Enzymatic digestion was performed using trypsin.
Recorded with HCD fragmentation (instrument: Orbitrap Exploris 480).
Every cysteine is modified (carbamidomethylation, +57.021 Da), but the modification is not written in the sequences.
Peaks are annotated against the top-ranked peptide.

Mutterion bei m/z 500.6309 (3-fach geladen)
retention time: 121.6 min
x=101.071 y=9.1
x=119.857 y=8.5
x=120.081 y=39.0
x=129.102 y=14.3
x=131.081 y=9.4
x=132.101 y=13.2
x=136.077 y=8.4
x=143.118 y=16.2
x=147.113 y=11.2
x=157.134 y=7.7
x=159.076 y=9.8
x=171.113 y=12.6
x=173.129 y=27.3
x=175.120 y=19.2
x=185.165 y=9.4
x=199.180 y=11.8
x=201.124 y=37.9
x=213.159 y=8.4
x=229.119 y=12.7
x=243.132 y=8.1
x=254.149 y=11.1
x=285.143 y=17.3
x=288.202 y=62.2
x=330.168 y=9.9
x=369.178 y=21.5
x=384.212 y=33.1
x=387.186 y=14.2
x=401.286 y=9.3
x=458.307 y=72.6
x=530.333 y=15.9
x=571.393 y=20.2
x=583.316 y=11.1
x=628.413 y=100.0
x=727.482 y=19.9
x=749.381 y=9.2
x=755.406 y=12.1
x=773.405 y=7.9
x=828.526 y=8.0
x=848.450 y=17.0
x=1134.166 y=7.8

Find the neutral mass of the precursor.
Multiplying (m/z − 1.00728) by 3 gives a neutral mass of 1498.871 Da.

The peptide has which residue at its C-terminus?
R, that is, arginine.

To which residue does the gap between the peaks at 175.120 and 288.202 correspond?
Gap 113.082: leucine or isoleucine (L/I), residue mass 113.084.

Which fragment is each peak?
628.41 → y_6
458.31 → y_4
288.20 → y_2
201.12 → int SL
173.13 → int SL-CO
571.39 → y_5
727.48 → y_7
175.12 → y_1
143.12 → int GL-CO
171.11 → int GL
254.15 → b_3-H2O
330.17 → int SLE
159.08 → b_2
131.08 → a_2
401.29 → y_3
243.13 → int LE
828.53 → y_8
773.41 → b_8

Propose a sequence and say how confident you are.
ASLESLATVGLGLIR
Probability: 99%
Not ruled out: nothing close

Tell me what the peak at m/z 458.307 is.
Ion: y_4. m/z: 458.307. Corresponds to the last 4 residues (GLIR), charge 1+.